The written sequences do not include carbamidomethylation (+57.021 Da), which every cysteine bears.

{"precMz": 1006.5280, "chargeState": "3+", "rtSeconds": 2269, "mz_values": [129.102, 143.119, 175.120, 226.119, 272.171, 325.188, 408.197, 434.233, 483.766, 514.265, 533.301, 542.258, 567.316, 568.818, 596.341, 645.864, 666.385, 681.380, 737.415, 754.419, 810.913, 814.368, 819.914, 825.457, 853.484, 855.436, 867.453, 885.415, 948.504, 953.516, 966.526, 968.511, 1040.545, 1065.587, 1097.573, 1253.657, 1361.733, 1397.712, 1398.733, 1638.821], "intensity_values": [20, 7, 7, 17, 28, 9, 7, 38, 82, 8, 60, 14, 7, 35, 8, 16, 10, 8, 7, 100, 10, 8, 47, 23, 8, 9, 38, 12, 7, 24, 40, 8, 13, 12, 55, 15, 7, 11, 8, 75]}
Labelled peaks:
175.120,y1
272.171,y2
754.419,y8
825.457,y9
953.516,y11
1040.545,y12
1097.573,y13
1253.657,y15
1397.712,y17
1638.821,y20
819.914,y20 2+
855.436,y21 2+
596.341,b6
867.453,b9
434.233,b9 2+
966.526,b10
483.766,b10 2+
1065.587,b11
533.301,b11 2+
568.818,b12 2+
810.913,y20-H2O 2+
1361.733,b15-H2O
681.380,b15-H2O 2+
226.119,int APG
325.188,int GGLP
567.316,int PVEAAV
Proposed peptides:
- (ac)-AASKPVEAAVVAATAPGSGSGVGSGAAPGTGGLPR [90%]
Modified residues: acetylation on the N-terminus
Chemical formula: C128H213N39O45
Mass error: +1.5 ppm
Matched intensity: 85%
Backbone bonds with an ion: 16 of 34

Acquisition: Sample species: Equus caballus. Experimental condition: material: embryo (conceptus). Proteins were subjected to digestion with trypsin. Precursors were fragmented using HCD; instrument: Q Exactive HF.